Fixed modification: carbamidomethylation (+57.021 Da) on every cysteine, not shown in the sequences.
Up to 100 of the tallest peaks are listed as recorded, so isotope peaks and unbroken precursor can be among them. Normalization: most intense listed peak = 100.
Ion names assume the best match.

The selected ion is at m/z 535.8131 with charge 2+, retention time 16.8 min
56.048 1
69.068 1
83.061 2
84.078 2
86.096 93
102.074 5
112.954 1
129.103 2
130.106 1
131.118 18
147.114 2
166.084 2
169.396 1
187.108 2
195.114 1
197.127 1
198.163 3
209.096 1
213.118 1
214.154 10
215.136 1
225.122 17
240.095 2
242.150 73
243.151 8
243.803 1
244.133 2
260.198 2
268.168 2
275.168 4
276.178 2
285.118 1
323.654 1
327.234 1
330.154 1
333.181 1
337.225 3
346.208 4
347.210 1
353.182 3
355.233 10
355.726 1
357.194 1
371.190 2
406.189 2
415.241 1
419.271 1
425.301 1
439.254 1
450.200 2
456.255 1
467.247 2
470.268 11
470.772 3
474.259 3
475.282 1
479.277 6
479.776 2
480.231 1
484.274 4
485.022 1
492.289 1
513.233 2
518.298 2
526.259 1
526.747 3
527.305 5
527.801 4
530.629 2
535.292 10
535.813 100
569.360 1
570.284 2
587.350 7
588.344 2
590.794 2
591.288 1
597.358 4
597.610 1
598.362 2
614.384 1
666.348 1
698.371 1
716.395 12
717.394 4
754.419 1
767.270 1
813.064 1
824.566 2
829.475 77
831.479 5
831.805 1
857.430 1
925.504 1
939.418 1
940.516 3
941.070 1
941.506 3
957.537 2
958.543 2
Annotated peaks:
mz,ion
535.81,precursor^2
86.10,Imm-L/I
829.48,y8
242.15,b2
225.12,b2-NH3
716.40,y7
470.27,y9-H2O^2
355.23,b3
214.15,a2
243.15,b2 13C
587.35,y6
479.28,y9^2
527.31,precursor-NH3^2
717.39,y7 13C
346.21,y4
597.36,b5
484.27,b4
275.17,y3
940.52,y9-NH3
470.77,y9-H2O^2 13C
353.18,internal QLE-H2O
474.26,y5
337.23,b3-H2O
147.11,y1
371.19,internal QLE
957.54,y9
479.78,y9^2 13C
598.36,b5 13C
958.54,y9 13C
129.10,y1-H2O
467.25,b4-NH3
347.21,y4 13C
415.24,y8^2
698.37,y7-H2O
327.23,a3
Sequence: IQLEIQAGAK (secure)
Modifications: none
Formula: C47H83N13O15
Mass error: -1.4 ppm
Explained intensity: 80%
Observed mass: 1069.612 Da

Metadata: Peptides were produced with trypsin as the protease. Fragmentation was done with CID.